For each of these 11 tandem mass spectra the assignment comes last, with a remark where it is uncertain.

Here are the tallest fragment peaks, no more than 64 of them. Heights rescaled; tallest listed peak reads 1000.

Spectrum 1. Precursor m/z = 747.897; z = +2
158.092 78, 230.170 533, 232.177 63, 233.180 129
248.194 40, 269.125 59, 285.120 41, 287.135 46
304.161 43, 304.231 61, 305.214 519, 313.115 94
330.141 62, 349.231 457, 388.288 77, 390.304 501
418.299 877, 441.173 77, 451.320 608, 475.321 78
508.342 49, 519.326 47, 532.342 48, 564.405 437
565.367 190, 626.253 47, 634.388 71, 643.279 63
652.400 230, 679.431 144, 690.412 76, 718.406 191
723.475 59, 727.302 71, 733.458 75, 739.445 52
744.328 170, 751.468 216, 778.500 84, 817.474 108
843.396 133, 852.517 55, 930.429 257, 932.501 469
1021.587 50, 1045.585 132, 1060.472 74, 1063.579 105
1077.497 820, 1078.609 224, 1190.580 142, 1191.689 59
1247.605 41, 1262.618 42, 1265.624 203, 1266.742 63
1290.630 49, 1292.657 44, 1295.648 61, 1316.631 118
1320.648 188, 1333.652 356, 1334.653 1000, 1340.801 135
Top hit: (tmtpro)-IFSVTN(-nh3)GGQER
Posterior probability: 65%
Other possibilities: none of these (prob. 35%)
Annotation: {"y1-NH3": 158.092, "y2-NH3": 287.135, "y2": 304.161, "intact tag": 305.214, "TN(-nh3)GG internal": 313.115, "a1": 390.304, "b1": 418.299, "b2": 565.367, "y6-NH3": 626.253, "b3-H2O": 634.388, "y6": 643.279, "b3": 652.400, "a4": 723.475, "y7-NH3": 727.302, "b4-H2O": 733.458, "y7": 744.328, "b4": 751.468, "y8": 843.396, "b5": 852.517, "y9": 930.429, "b6-NH3": 932.501, "y10-NH3": 1060.472, "b8": 1063.579, "y10": 1077.497}

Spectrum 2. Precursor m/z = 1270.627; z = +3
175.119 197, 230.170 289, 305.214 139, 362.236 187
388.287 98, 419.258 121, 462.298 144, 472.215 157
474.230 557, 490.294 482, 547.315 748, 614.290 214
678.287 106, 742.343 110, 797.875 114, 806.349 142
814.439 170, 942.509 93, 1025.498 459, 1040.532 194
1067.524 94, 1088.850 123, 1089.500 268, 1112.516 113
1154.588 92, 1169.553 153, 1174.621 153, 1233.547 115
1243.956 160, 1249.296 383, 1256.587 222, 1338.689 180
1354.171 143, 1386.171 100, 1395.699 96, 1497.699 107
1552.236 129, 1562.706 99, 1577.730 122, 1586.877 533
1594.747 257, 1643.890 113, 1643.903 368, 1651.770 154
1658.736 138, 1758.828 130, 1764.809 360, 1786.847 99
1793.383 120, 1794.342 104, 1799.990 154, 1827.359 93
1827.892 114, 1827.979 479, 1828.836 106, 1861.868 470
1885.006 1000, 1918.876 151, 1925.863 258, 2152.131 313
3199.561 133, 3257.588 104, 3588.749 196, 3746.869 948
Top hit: (tmtpro)-GGAGPP(ox)GPEGGK(tmtpro)GP(ox)AGPP(ox)GP(ox)PGASGSP(ox)GLQGM(ox)P(ox)GER
Posterior probability: 35%
Other possibilities: (tmtpro)-GGAGP(ox)PGPEGGK(tmtpro)GP(ox)AGPP(ox)GPP(ox)GASGSP(ox)GLQGM(ox)P(ox)GER (prob. 35%); none of these (prob. 30%)
Annotation (first sequence): {"y1": 175.119, "intact tag": 305.214, "b1": 362.236, "b2": 419.258, "a3": 462.298, "y4": 474.230, "b3": 490.294, "b4": 547.315, "y6-CH4SO": 614.290, "y6": 678.287, "y7-CH4SO": 742.343, "y7": 806.349, "b7": 814.439, "y10-CH4SO": 1025.498, "b9": 1040.532, "y10": 1089.500, "b11": 1154.588, "y12-CH4SO": 1169.553, "y12": 1233.547, "precursor-CH4SO^3": 1249.296, "y13-CH4SO": 1256.587, "b12": 1586.877, "y17-CH4SO": 1594.747, "b13": 1643.903, "y33-H2O^2": 1651.770, "y17": 1658.736, "y19-CH4SO": 1764.809, "a15": 1799.990, "b15": 1827.979, "y20-CH4SO": 1861.868, "b16": 1885.006, "y21-CH4SO": 1918.876, "y20": 1925.863, "b19": 2152.131, "y32-CH4SO": 3199.561}

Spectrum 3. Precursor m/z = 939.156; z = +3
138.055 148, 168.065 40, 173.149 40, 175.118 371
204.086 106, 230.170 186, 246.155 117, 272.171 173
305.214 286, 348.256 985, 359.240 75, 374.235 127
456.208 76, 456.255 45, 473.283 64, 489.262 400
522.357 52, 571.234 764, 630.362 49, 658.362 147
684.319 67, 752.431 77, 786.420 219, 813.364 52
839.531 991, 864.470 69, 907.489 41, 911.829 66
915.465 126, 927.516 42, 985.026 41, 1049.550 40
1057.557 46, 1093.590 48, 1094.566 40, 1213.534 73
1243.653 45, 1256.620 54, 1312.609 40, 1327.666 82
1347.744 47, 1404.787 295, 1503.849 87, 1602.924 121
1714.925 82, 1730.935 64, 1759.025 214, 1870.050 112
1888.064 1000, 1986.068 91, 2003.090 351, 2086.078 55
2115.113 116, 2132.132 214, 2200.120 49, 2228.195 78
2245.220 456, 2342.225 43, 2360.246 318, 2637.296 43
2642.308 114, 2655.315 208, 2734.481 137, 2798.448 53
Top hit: [+304.2071]-C[+47.9847]DLEDERVVGK[+304.2071]EQGQNLAR
Posterior probability: 40%
Other possibilities: none of these (prob. 60%)
Annotation: {"y1": 175.118, "y2": 246.155, "intact tag": 305.214, "y3": 359.240, "b1": 456.208, "y4-NH3": 456.255, "y4": 473.283, "b2": 571.234, "y6": 658.362, "b3": 684.319, "y11^2": 752.431, "y7": 786.420, "b4": 813.364, "y8": 915.465, "y16-H2O^2": 1057.557, "b7": 1213.534, "b8": 1312.609, "y10": 1404.787, "y11": 1503.849, "y12": 1602.924, "y13": 1759.025, "y14-H2O": 1870.050, "y14": 1888.064, "y15-NH3": 1986.068, "y15": 2003.090, "y16-NH3": 2115.113, "y16": 2132.132, "y17-NH3": 2228.195, "y17": 2245.220, "y18-H2O": 2342.225, "y18": 2360.246}

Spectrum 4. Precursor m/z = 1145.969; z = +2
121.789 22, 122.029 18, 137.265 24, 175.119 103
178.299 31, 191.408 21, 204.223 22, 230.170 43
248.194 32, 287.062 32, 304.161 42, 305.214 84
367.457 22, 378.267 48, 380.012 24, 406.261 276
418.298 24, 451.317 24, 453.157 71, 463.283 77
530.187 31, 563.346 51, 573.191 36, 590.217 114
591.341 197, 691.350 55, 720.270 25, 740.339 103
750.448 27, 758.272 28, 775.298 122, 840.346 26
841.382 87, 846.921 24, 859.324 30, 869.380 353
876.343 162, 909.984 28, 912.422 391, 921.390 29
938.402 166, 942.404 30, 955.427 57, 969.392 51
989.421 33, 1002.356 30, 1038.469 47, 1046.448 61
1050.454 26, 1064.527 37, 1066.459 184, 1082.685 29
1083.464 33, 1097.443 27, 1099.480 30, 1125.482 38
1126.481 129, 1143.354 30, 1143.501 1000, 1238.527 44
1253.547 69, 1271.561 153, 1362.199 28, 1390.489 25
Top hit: [+304.2071]-TGQC[+45.9877]EC[+45.9877]QPGITGQHC[+45.9877]ER as its M+2 isotope
Posterior probability: 90%
Other possibilities: none
Annotation: {"y1": 175.119, "HC[+45.9877] internal": 287.062, "y2": 304.161, "intact tag": 305.214, "a1": 378.267, "b1": 406.261, "y3": 453.157, "b2": 463.283, "a3": 563.346, "y4-NH3": 573.191, "y4": 590.217, "b3": 591.341, "b4": 740.339, "y6-NH3": 758.272, "y6": 775.298, "a5": 841.382, "y7-NH3": 859.324, "b5": 869.380, "y7": 876.343, "y8": 989.421, "y9": 1046.448, "y10-H2O": 1125.482, "y10-NH3": 1126.481, "y10": 1143.501, "y11-H2O": 1253.547, "y11": 1271.561}

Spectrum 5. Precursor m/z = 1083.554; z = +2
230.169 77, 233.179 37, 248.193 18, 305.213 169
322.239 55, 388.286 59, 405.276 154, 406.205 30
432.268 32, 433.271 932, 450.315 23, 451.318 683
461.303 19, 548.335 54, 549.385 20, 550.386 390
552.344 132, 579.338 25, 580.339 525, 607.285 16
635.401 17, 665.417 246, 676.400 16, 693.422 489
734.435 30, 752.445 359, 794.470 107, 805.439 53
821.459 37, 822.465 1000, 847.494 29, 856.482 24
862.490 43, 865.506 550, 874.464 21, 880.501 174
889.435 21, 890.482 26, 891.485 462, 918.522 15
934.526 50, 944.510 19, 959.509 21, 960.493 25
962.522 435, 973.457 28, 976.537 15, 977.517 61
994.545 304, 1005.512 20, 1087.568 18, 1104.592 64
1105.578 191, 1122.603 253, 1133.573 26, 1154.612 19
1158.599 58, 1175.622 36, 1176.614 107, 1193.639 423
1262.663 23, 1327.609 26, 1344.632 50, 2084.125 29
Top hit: [+304.2071]-QFLEC[+47.9847]AQNQSDVK[+304.2071]
Posterior probability: 40%
Other possibilities: none of these (prob. 60%)
Annotation: {"intact tag": 305.213, "a1": 405.276, "b1": 433.271, "y1": 451.318, "y2": 550.386, "a2": 552.344, "b2": 580.339, "y3": 665.417, "b3-NH3": 676.400, "b3": 693.422, "y4-H2O": 734.435, "y4": 752.445, "a4": 794.470, "b4-NH3": 805.439, "b4": 822.465, "y5-H2O": 862.490, "y5": 880.501, "b5": 973.457, "y6-H2O": 976.537, "y6-NH3": 977.517, "y6": 994.545, "y7-H2O": 1104.592, "y7-NH3": 1105.578, "y7": 1122.603, "y8-H2O": 1175.622, "y8-NH3": 1176.614, "y8": 1193.639, "y9-NH3": 1327.609, "y9": 1344.632}

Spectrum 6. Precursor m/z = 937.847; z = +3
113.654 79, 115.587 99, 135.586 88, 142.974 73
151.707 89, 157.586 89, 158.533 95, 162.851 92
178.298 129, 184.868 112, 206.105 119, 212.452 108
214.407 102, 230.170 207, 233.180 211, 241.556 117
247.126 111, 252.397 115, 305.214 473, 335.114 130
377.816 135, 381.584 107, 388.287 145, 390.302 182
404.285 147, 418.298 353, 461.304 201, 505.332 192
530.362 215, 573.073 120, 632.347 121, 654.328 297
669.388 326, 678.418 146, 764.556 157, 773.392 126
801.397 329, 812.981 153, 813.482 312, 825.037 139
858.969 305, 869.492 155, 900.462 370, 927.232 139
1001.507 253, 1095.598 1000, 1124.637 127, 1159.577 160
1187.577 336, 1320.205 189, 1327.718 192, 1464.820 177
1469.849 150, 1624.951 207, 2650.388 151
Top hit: [+304.2071]-LSC[+45.9877]FVTGEPK[+304.2071]PETVW[+31.9898]K[+304.2071]
Posterior probability: 40%
Other possibilities: none of these (prob. 60%)
Annotation: {"intact tag": 305.214, "a1": 390.302, "b1": 418.298, "b2": 505.332, "PK[+304.2071] internal": 530.362, "b3": 654.328, "y2": 669.388, "b4": 801.397, "y8^2": 812.981, "b10^2": 858.969, "b5": 900.462, "b6": 1001.507, "y6": 1095.598, "a8": 1159.577, "b8": 1187.577, "y8": 1624.951}

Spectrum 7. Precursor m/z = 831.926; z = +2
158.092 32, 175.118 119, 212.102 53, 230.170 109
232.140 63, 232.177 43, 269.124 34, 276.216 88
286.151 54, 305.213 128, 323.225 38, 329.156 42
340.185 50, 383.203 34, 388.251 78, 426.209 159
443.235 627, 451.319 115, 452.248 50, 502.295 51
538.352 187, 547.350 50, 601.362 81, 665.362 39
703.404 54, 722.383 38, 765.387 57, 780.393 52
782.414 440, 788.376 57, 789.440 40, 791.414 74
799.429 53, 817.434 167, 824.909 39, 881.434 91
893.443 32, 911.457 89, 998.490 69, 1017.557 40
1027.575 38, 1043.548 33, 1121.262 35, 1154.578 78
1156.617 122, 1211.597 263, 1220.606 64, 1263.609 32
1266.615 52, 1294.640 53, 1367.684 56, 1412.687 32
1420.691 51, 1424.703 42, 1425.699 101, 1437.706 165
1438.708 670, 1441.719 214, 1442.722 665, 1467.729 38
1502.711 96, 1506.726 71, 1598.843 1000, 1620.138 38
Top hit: (tmtpro)-M(ox)GGVSEPLEPNGR
Posterior probability: 99%
Other possibilities: none
Annotation: {"y1-NH3": 158.092, "y1": 175.118, "y2": 232.140, "PNG internal": 269.124, "intact tag": 305.213, "y3-NH3": 329.156, "EPL internal": 340.185, "y4-NH3": 426.209, "y4": 443.235, "b1": 452.248, "b3-CH4SO": 502.295, "b4-CH4SO": 601.362, "b4": 665.362, "y7-NH3": 765.387, "y7": 782.414, "b6-CH4SO": 817.434, "b6": 881.434, "y8-H2O": 893.443, "y8": 911.457, "y9": 998.490, "b8-CH4SO": 1027.575, "y11": 1154.578, "b9-CH4SO": 1156.617, "y12": 1211.597, "b9": 1220.606}

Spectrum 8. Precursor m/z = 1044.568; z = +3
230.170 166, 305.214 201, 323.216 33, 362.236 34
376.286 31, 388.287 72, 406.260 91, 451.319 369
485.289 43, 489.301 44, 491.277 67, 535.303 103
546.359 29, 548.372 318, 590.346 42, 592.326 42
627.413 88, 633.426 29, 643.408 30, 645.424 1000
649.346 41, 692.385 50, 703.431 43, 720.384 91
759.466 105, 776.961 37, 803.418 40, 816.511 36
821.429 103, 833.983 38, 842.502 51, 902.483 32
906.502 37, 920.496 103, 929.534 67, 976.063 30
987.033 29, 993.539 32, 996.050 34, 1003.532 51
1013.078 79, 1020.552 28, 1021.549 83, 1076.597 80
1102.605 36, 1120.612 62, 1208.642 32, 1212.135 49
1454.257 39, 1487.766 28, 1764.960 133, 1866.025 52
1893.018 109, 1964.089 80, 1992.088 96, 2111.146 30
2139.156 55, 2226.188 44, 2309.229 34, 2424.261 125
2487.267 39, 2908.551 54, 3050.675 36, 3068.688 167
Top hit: (tmtpro)-TEGGATVTVK(tmtpro)DD(-h2o)QVFSM(ox)NPPK(tmtpro)
Posterior probability: 45%
Other possibilities: (tmtpro)-TEGGATVTVK(tmtpro)D(-h2o)DQVFSM(ox)NPPK(tmtpro) (prob. 45%)
Annotation (first sequence): {"intact tag": 305.214, "y3^2": 323.216, "b1": 406.260, "y1": 451.319, "b2": 535.303, "y2": 548.372, "b3": 592.326, "y3-H2O": 627.413, "TVK(tmtpro) internal": 633.426, "y3": 645.424, "b4": 649.346, "a5": 692.385, "b5": 720.384, "y4": 759.466, "b10^2": 776.961, "b6-H2O": 803.418, "b6": 821.429, "y5-CH4SO": 842.502, "b7-H2O": 902.483, "y5": 906.502, "b7": 920.496, "y6-CH4SO": 929.534, "y6": 993.539, "b8-H2O": 1003.532, "b8": 1021.549, "b9-H2O": 1102.605, "b9": 1120.612, "b12": 1764.960, "b13": 1893.018, "a14": 1964.089, "b14": 1992.088, "y13": 2111.146, "b15": 2139.156, "b16": 2226.188, "b17-CH4SO": 2309.229, "b18": 2487.267}

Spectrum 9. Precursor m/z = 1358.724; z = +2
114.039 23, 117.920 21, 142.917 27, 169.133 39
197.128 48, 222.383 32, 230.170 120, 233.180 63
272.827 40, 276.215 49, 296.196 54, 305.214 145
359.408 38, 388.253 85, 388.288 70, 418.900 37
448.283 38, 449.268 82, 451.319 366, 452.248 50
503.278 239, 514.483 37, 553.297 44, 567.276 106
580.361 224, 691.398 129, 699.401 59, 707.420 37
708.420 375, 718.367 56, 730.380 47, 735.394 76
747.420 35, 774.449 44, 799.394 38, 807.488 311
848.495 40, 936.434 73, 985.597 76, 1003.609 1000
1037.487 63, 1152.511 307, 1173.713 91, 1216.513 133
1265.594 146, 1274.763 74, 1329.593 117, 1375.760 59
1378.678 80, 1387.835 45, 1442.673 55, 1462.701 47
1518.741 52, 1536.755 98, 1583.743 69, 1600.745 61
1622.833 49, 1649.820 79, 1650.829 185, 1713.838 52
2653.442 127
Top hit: (tmtpro)-M(ox)DSQW(diox)TDLLTGIPVVQEK(tmtpro)
Posterior probability: 85%
Other possibilities: none of these (prob. 15%)
Annotation: {"PV-CO internal": 169.133, "PV internal": 197.128, "PVV internal": 296.196, "intact tag": 305.214, "y1": 451.319, "b1": 452.248, "b2-CH4SO": 503.278, "PVVQE internal": 553.297, "b2": 567.276, "y2": 580.361, "y3-NH3": 691.398, "y3": 708.420, "b4-CH4SO": 718.367, "y4": 807.488, "b5-CH4SO": 936.434, "y6-H2O": 985.597, "y6": 1003.609, "b6-CH4SO": 1037.487, "b7-CH4SO": 1152.511, "y8": 1173.713, "b7": 1216.513, "b8-CH4SO": 1265.594, "y9": 1274.763, "b8": 1329.593, "b9-CH4SO": 1378.678, "y10": 1387.835, "b9": 1442.673, "b11-CH4SO": 1536.755, "b11": 1600.745, "b12-CH4SO": 1649.820, "b12": 1713.838}

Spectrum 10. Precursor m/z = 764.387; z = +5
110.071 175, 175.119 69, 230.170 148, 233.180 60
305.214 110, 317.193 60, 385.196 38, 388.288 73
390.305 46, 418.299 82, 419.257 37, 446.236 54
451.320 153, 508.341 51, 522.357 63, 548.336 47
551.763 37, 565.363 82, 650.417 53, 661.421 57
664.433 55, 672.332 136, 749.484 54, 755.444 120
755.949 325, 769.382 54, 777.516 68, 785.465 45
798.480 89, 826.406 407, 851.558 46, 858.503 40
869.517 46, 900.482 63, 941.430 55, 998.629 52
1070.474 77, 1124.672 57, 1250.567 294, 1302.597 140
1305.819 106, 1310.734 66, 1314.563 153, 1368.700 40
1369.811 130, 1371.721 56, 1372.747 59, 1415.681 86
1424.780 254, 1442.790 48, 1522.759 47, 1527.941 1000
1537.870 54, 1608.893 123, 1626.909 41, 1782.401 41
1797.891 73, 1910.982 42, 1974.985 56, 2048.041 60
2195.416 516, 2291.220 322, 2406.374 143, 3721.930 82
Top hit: (tmtpro)-NK(tmtpro)FGS(ph)ADNIAHLK(tmtpro)DPM(ox)EDGPPEEAAR
Posterior probability: 75%
Other possibilities: (tmtpro)-NK(tmtpro)FGS(ph)ADNIAHLK(tmtpro)DP(ox)MEDGPPEEAAR (prob. 20%)
Annotation (first sequence): {"imm H": 110.071, "y1": 175.119, "intact tag": 305.214, "y3": 317.193, "y7^2": 385.196, "b1": 419.257, "y4": 446.236, "LK(tmtpro)D internal": 661.421, "y6": 672.332, "y7": 769.382, "HLK(tmtpro)D internal": 798.480, "y8": 826.406, "b2": 851.558, "y9": 941.430, "b3": 998.629, "y10": 1070.474, "b5-H3PO4": 1124.672, "y12-CH4SO": 1250.567, "b7-H3PO4": 1310.734, "y12": 1314.563, "b8-H3PO4": 1424.780, "b8": 1522.759, "b9-H3PO4": 1537.870, "b10-H3PO4": 1608.893, "y14-CH4SO": 1797.891, "y15-CH4SO": 1910.982, "y15": 1974.985, "y16-CH4SO": 2048.041, "b14-H3PO4": 2406.374}

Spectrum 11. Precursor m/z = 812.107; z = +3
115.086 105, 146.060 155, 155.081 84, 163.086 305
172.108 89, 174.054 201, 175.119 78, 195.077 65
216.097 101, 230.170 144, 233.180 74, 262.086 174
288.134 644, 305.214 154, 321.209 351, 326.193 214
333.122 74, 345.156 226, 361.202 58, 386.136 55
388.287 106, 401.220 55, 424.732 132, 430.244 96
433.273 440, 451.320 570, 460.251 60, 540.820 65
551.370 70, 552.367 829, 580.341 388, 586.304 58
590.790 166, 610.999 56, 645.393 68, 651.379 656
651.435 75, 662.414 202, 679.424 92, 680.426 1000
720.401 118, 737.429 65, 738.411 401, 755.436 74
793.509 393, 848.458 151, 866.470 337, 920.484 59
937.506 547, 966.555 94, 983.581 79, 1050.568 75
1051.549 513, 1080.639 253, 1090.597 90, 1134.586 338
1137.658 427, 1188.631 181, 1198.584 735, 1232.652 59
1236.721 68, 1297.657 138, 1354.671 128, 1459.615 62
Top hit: (tmtpro)-QFASQANM(ox)VGPW(kyn)IQTK(tmtpro)
Posterior probability: 90%
Other possibilities: none
Annotation: {"GP internal": 155.081, "SQ internal": 216.097, "NM(ox) internal": 262.086, "PW(kyn) internal": 288.134, "intact tag": 305.214, "ANM(ox) internal": 333.122, "GPW(kyn) internal": 345.156, "PW(kyn)I internal": 401.220, "b1": 433.273, "y1": 451.320, "y6^2": 540.820, "y2": 552.367, "b2": 580.341, "b3": 651.379, "y3-H2O": 662.414, "y3": 680.426, "b4-H2O": 720.401, "b4": 738.411, "y4": 793.509, "b5-H2O": 848.458, "b5": 866.470, "b6-NH3": 920.484, "b6": 937.506, "y5-NH3": 966.555, "y5": 983.581, "b7": 1051.549, "y6": 1080.639, "b8-CH4SO": 1134.586, "y7": 1137.658, "b8": 1198.584, "y8": 1236.721, "b9": 1297.657, "b10": 1354.671}

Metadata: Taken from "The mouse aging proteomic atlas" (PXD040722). Derived from Mus musculus. Tissue pulverised in liquid nitrogen; whole-tissue lysate in Laemmli buffer or low-soluble fraction after SDS/water washes; S-Trap trypsin digestion, TMT16plex labelling, high-pH RP fractionation; nano-LC C18 on Orbitrap Fusion Lumos, positive DDA. Protein digestion was performed with trypsin. Measured on Orbitrap Fusion Lumos.